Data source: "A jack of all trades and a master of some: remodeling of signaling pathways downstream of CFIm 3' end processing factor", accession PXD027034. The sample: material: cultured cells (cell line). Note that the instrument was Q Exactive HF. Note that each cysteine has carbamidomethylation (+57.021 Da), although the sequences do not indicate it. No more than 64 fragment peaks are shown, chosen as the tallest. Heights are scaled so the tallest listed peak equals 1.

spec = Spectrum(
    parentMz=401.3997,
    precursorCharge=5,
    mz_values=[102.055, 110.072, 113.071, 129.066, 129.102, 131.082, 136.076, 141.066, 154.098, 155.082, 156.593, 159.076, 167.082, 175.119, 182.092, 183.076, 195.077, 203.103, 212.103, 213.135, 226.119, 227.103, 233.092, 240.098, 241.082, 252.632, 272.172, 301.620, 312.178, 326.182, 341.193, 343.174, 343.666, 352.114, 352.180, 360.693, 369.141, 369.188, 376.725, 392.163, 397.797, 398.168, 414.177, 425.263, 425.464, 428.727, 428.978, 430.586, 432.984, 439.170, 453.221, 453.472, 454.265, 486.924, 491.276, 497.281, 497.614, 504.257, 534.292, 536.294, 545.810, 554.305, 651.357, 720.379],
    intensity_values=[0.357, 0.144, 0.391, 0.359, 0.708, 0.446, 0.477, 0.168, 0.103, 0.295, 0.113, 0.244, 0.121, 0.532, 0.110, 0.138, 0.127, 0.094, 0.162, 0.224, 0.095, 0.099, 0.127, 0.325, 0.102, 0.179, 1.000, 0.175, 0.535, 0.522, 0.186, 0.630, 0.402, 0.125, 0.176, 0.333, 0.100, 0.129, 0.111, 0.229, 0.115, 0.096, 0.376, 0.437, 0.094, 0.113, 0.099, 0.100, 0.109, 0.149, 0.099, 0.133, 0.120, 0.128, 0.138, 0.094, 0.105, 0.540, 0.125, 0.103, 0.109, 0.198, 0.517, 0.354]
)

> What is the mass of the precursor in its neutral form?
2001.962 Da [(m/z − 1.00728) × 5].

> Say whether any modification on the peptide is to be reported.
Yes, the peptide is modified: phosphorylation on S12.

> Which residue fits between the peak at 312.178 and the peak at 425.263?
Taking the difference yields 113.085, in agreement with leucine or isoleucine (L/I), residue mass 113.084.

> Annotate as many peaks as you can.
175.119 = y1 +R, 312.178 = y2 +H, 156.593 = y2^2, 425.263 = y3 +I, 213.135 = y3^2, 554.305 = y4 +E, 651.357 = y5 +P, 326.182 = y5^2, 486.924 = y12^3, 159.076 = b2 +GT, 536.294 = y4-H2O, 720.379 = y6-H3PO4, 360.693 = y6-H3PO4^2, 545.810 = y9-H3PO4^2, 141.066 = b2-H2O, 398.168 = b4-H2O, 131.082 = a2, 397.797 = prec-H2O^5, 102.055 = imm E, 110.072 = imm H

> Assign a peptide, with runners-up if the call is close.
GTEQEAAKNKKS(ph)PEIHR
Confidence: 0.99

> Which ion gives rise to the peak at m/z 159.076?
The ion b2 accounts for m/z 159.076: the first 2 residues (GT), charge 1+.